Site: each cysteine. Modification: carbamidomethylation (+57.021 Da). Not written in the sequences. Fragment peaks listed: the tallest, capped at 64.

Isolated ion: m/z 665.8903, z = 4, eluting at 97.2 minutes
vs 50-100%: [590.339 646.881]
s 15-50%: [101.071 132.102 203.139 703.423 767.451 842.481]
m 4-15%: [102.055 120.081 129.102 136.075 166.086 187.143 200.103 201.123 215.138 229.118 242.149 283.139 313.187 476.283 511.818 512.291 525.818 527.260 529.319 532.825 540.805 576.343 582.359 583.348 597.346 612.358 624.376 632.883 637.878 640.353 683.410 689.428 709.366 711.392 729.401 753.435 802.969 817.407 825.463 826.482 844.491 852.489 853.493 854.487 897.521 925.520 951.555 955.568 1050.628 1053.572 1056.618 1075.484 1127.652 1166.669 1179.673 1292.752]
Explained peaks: 132.102 [y1 +L], 203.139 [y2 +A], 729.401 [y6], 842.481 [y7 +I], 955.568 [y8 +I], 1056.618 [y9 +T], 1127.652 [y10 +A], 624.376 [b5], 852.489 [b7 +VE], 951.555 [b8 +V], 476.283 [b8(2+)], 1050.628 [b9 +V], 525.818 [b9(2+)], 1179.673 [b10 +E], 590.339 [b10(2+)], 1292.752 [b11 +I], 646.881 [b11(2+)], 703.423 [b12(2+) +I], 767.451 [b13(2+) +Q], 802.969 [b14(2+) +A], 853.493 [b15(2+) +T], 313.187 [y3-H2O], 825.463 [y7-NH3], 637.878 [b11-H2O(2+)], 844.491 [b15-H2O(2+)], 187.143 [internal-TI-CO], 200.103 [internal-QA], 201.123 [internal-EV-CO], 215.138 [internal-TI], 229.118 [internal-EV], 242.149 [internal-IQ], 512.291 [internal-IRQN], 101.071 [imm Q], 102.055 [imm E]
Sequence: IPRKEVEVVEIIQATIIRQNQAL
Estimated confidence: firm, 99%
Also possible: none in contention
Elemental formula: C118H206N34O35
Backbone bonds with an ion: 14 of 22
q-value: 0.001
Taxon: Homo sapiens
Residues whose order the peaks leave open: I1-E5, V6-E7, R18-Q21

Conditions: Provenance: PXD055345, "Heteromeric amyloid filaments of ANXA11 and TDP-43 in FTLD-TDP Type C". The sample was taken from Homo sapiens. Sample details: material: prefrontal cortex, sarkosyl-insoluble filament extract; clinical group: FTLD-TDP type C; extract: sarkosyl-insoluble, chymotrypsin digest; fraction: 5. Cleavage enzyme: chymotrypsin. Instrument = Q Exactive Plus; fragmentation = HCD.